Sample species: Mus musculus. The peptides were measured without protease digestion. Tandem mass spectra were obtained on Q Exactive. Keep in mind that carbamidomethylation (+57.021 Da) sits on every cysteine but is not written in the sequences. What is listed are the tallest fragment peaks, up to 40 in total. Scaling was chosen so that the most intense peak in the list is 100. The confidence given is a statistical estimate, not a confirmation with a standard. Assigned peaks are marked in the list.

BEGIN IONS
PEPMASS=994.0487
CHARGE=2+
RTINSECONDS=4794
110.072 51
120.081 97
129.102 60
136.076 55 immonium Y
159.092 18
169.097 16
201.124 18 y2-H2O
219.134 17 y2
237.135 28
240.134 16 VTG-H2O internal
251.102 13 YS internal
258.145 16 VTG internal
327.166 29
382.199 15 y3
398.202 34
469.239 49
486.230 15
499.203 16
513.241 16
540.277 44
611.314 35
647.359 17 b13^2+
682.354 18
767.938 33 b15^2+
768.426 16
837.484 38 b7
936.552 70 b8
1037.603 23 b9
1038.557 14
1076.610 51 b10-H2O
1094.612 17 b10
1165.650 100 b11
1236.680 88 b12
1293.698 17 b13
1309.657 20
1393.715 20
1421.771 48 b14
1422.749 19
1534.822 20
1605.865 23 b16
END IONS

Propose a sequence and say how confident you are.
(ac)-SEPIRVLVTGAAGQIAYSL (prob. 99%)

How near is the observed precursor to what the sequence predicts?
We calculate m/z 994.0466, so the error is +2.1 ppm.